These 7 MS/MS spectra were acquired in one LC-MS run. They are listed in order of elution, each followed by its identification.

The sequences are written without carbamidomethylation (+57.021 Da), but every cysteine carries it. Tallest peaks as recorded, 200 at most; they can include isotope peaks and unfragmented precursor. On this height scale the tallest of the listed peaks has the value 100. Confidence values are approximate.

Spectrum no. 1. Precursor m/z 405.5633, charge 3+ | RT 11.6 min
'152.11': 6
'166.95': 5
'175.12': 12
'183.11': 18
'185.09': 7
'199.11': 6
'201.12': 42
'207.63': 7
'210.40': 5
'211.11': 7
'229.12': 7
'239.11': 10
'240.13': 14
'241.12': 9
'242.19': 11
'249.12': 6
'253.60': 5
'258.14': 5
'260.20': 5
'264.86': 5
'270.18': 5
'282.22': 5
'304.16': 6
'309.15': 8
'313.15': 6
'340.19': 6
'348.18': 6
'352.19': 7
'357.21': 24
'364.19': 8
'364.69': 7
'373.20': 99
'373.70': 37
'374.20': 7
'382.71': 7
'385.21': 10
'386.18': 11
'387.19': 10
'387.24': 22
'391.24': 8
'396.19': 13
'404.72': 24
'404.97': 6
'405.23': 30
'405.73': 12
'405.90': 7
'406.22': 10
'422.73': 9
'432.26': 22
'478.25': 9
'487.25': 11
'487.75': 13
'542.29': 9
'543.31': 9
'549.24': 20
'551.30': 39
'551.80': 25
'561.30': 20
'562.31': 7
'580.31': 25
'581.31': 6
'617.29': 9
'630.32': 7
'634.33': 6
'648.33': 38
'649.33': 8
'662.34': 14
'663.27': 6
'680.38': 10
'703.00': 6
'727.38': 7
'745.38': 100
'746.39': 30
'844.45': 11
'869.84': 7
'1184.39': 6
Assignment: IKEVPSEERK
Posterior probability: 99%
Runners-up: -
Calculated monoisotopic mass: 1213.6667 Da
Precursor error: +1.2 ppm
Ions assigned: y2++ (152.11), int. PS (185.09), int. EV-CO (201.12), y3-H2O++ (207.63), int. EV-H2O (211.11), int. EV (229.12), int. KE-H2O (240.13), b2 (242.19), int. KE (258.14), int. KEV (357.21), y6-H2O++ (364.19), y6-H2O++ isotope (364.69), y6++ (373.20), y6++ isotope (373.70), y6++ 2nd isotope (374.20), y7++ (422.73), y3 (432.26), y8-H2O++ (478.25), y8++ (487.25), y8++ isotope (487.75), y9-H2O++ (542.29), y9++ (551.30), y9++ isotope (551.80), y4 (561.30), y4 isotope (562.31), y5-H2O (630.32), y5 (648.33), y5 isotope (649.33), y6 (745.38), y6 isotope (746.39), y7 (844.45)

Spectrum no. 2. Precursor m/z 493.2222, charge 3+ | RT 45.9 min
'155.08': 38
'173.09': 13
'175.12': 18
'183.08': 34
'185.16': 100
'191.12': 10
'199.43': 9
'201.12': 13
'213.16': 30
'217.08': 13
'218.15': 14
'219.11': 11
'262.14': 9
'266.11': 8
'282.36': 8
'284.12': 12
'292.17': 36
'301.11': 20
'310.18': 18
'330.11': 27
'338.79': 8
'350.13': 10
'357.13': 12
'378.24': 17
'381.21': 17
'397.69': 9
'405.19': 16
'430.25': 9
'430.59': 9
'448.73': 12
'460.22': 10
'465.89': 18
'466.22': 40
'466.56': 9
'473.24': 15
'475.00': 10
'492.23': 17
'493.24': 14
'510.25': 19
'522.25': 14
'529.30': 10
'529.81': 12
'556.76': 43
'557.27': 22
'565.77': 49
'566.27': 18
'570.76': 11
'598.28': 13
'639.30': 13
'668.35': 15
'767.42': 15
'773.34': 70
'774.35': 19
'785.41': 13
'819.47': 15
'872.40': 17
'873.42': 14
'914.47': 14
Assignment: EAM(+15.99)SEEFKEYAK
Posterior probability: 99%
Runners-up: -
Calculated monoisotopic mass: 1476.6443 Da
Precursor error: +0.3 ppm
Ions assigned: a2 (173.09), b2-H2O (183.08), y2-NH3 (201.12), y2 (218.15), b3-CH4SO (284.12), b3-H2O (330.11), y3 (381.21), y7-H2O++ (448.73), y4 (510.25), y8++ (522.25), y9-H2O++ (556.76), y9-H2O++ isotope (557.27), y9++ (565.77), y9++ isotope (566.27), y10++ (639.30), y6-H2O (767.42), y6 (785.41), y7 (914.47)

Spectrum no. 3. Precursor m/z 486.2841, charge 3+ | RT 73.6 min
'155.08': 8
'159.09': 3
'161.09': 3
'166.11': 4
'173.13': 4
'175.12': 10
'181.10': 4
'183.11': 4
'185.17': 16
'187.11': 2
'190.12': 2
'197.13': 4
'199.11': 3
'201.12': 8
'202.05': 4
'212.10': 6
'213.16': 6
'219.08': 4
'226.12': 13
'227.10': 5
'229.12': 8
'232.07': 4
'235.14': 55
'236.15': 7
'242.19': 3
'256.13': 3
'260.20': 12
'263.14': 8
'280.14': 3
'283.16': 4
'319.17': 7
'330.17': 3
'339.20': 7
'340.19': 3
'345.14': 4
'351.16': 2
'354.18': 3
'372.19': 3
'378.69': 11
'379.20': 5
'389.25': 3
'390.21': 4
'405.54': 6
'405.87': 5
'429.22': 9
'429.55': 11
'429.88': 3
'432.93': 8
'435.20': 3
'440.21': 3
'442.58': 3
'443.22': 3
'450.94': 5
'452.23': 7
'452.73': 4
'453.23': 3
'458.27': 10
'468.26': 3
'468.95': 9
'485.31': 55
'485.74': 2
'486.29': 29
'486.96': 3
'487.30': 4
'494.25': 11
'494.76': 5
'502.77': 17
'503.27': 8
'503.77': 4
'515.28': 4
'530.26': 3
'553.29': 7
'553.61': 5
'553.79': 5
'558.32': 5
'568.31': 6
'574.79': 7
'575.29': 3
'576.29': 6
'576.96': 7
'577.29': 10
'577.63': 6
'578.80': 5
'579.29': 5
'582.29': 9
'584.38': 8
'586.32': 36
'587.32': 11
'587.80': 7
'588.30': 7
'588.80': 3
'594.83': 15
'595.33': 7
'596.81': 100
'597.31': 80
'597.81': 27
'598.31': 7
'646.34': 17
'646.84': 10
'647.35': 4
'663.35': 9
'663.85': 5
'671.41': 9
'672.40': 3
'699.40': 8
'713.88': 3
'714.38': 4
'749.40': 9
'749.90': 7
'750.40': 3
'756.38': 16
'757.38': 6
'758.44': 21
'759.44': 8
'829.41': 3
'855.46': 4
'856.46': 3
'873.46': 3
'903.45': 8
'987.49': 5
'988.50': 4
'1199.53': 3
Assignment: KLSEGAISSVPQLK
Posterior probability: 99%
Runners-up: -
Calculated monoisotopic mass: 1455.8297 Da
Precursor error: +0.5 ppm
Ions assigned: b2 (242.19), y2 (260.20), precursor+++ (486.29), b5 (515.28), b6-H2O (568.31), y5 (584.38), b6 (586.32), b6 isotope (587.32), y6 (671.41), b7 (699.40), y7 (758.44), y7 isotope (759.44), b9-H2O (855.46), b9-H2O isotope (856.46), b9 (873.46)

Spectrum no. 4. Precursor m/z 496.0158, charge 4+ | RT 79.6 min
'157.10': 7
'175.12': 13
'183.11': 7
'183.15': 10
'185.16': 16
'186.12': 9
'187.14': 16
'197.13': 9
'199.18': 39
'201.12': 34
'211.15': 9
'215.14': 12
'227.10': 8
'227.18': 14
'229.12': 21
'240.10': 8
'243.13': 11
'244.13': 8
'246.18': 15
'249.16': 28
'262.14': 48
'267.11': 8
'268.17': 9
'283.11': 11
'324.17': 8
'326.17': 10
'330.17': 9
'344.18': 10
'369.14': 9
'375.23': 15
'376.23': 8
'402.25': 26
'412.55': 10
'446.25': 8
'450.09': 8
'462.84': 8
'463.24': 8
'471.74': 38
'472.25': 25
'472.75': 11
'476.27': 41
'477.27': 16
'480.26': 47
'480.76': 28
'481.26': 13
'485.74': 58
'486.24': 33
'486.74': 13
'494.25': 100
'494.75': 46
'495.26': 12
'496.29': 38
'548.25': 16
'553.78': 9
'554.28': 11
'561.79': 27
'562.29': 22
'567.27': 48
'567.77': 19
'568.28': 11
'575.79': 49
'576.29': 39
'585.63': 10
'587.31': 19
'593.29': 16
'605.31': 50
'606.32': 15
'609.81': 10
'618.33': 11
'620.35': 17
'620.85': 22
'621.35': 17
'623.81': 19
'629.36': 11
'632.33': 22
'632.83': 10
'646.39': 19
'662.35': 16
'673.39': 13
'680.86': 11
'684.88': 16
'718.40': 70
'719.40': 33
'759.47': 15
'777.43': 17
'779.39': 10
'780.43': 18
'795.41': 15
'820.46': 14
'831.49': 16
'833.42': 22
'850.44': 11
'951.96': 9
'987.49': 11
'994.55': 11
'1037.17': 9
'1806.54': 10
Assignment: KVIHENEHYIIETLDK
Posterior probability: 99%
Runners-up: -
Calculated monoisotopic mass: 1980.0316 Da
Precursor error: +1.2 ppm
Ions assigned: int. TL-CO (187.14), int. TL-H2O (197.13), int. II-CO (199.18), int. LD-CO (201.12), b2-NH3 (211.15), int. TL (215.14), int. II (227.18), int. LD (229.12), int. IE (243.13), y2-H2O (244.13), y2 (262.14), int. HE (267.11), int. IET-H2O (326.17), int. TLD (330.17), int. IET (344.18), y3 (375.23), y3 isotope (376.23), y4 (476.27), y4 isotope (477.27), b8-NH3++ (485.74), b8-NH3++ isotope (486.24), b8-NH3++ 2nd isotope (486.74), b8++ (494.25), b8++ isotope (494.75), b8++ 2nd isotope (495.26), b9-NH3++ (567.27), b9-NH3++ isotope (567.77), b9++ (575.79), b9++ isotope (576.29), y5-H2O (587.31), y5 (605.31), y5 isotope (606.32), b10-NH3++ (623.81), b10++ (632.33), b10++ isotope (632.83), y6 (718.40), y6 isotope (719.40), b13-NH3++ (795.41), y7 (831.49), b7-NH3 (833.42), b7 (850.44), b8 (987.49), y8 (994.55)

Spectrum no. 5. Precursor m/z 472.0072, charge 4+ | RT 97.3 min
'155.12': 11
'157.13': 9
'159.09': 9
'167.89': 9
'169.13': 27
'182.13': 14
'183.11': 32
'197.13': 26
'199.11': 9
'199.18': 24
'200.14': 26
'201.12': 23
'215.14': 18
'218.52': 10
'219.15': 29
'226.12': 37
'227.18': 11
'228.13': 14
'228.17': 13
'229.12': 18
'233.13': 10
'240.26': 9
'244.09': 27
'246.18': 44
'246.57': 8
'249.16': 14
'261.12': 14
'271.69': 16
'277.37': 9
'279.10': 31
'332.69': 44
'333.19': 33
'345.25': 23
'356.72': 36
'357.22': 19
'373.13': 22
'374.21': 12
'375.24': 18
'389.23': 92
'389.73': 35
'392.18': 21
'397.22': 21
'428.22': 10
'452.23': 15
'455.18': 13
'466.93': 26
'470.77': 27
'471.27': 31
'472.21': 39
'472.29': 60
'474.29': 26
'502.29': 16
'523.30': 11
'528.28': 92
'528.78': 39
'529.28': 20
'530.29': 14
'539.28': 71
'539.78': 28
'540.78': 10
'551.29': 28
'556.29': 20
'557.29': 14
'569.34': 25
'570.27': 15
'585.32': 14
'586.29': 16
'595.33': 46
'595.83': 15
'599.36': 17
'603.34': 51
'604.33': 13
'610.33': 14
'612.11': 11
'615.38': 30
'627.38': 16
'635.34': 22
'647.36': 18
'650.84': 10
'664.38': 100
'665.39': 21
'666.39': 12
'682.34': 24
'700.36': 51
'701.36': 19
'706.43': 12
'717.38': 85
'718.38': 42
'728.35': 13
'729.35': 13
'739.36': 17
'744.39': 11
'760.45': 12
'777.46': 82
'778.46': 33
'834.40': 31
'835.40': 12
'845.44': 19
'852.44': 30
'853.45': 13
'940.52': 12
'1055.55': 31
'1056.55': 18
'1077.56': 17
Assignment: KGHEVLLYDINEEVVK
Posterior probability: 99%
Runners-up: -
Calculated monoisotopic mass: 1883.9993 Da
Precursor error: +0.2 ppm
Ions assigned: y2-H2O (228.17), y2 (246.18), b6++ (332.69), b6++ isotope (333.19), y3 (345.25), int. NEE (373.13), b7++ (389.23), b7++ isotope (389.73), int. LYD (392.18), b4 (452.23), y4 (474.29), b9++ (528.28), b9++ isotope (528.78), b9++ 2nd isotope (529.28), b5 (551.29), y5-H2O (585.32), y5 (603.34), b6 (664.38), b6 isotope (665.39), b6 2nd isotope (666.39), y6-NH3 (700.36), y6-NH3 isotope (701.36), y6 (717.38), y6 isotope (718.38), b7 (777.46), b7 isotope (778.46), b8 (940.52), b9 (1055.55), b9 isotope (1056.55)

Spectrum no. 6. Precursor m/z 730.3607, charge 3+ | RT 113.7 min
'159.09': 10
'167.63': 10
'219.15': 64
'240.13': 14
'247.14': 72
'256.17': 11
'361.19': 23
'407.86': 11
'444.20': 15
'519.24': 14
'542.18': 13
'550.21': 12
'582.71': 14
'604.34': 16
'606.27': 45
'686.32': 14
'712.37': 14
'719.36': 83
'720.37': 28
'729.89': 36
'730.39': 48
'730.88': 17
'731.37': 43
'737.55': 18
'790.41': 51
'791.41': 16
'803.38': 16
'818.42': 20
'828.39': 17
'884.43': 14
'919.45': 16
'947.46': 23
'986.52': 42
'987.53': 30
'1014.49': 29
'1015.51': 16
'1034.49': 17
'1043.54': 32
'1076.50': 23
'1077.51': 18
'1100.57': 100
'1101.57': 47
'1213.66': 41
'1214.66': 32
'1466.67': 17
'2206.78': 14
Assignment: VGVWEKEEGVEEVLSNEEK
Posterior probability: 90%
Runners-up: -
Calculated monoisotopic mass: 2188.0536 Da
Precursor error: +3.1 ppm
Ions assigned: immonium W (159.09), b3 (256.17), int. KEEG (444.20), y4 (519.24), y5 (606.27), b12++ (686.32), y6 (719.36), y6 isotope (720.37), y7 (818.42), b16-NH3++ (884.43), y8 (947.46), b9 (1014.49), y9 (1076.50), y9 isotope (1077.51)
Likely co-fragmented peptide: FVIGGPVADTGLTGR (2+), giving b2 (247.14), y6 (604.34), y8 (790.41), y10 (986.52), y11 (1043.54), y12 (1100.57), y13 (1213.66)

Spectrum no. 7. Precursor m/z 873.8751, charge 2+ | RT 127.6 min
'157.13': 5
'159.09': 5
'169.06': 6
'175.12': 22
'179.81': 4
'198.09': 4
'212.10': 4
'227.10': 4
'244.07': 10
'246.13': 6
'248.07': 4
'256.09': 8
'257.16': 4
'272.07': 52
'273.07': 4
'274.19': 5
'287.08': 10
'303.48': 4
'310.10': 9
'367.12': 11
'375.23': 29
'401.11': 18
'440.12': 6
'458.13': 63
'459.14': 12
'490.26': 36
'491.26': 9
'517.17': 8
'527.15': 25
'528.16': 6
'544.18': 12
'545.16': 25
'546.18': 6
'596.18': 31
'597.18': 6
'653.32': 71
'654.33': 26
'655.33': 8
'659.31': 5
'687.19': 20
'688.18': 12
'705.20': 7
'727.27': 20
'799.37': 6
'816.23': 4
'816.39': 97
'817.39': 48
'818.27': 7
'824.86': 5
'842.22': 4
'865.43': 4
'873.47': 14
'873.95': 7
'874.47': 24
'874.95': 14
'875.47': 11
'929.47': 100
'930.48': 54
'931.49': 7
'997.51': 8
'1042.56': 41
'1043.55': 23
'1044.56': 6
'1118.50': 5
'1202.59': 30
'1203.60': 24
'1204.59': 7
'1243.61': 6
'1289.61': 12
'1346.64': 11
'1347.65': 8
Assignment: (-17.03)-QCEGSCILYYDTVR
Posterior probability: 99%
Runners-up: -
Calculated monoisotopic mass: 1745.7389 Da
Precursor error: -1.9 ppm
Ions assigned: y1 (175.12), a2 (244.07), int. SC (248.07), y2-NH3 (257.16), b2 (272.07), b2 isotope (273.07), y2 (274.19), y3 (375.23), b3 (401.11), b4-H2O (440.12), b4 (458.13), b4 isotope (459.14), y4 (490.26), y4 isotope (491.26), a5 (517.17), b5-H2O (527.15), b5-H2O isotope (528.16), b5 (545.16), y5 (653.32), y5 isotope (654.33), y5 2nd isotope (655.33), b6-H2O (687.19), b6 (705.20), y6-NH3 (799.37), y6 (816.39), y6 isotope (817.39), b7 (818.27), y7 (929.47), y7 isotope (930.48), y7 2nd isotope (931.49), y8 (1042.56), y8 isotope (1043.55), y8 2nd isotope (1044.56), y9 (1202.59), y9 isotope (1203.60), y10 (1289.61), y11 (1346.64), y11 isotope (1347.65)

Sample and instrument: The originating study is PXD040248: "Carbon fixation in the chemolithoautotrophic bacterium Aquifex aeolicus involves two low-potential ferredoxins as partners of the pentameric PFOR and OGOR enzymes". Sample origin: Aquifex aeolicus. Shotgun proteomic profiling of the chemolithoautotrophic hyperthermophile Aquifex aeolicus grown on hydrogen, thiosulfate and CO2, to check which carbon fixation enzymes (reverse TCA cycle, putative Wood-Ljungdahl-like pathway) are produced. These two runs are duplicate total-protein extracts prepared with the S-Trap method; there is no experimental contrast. Recorded for this sample: strain: VF5; material: cells; medium: SME mineral medium with H2/CO2 and thiosulfate; time: late exponential phase; extract: soluble fraction. Enzyme used for proteolysis: trypsin. MS instrument: Q Exactive | fragmentation: HCD.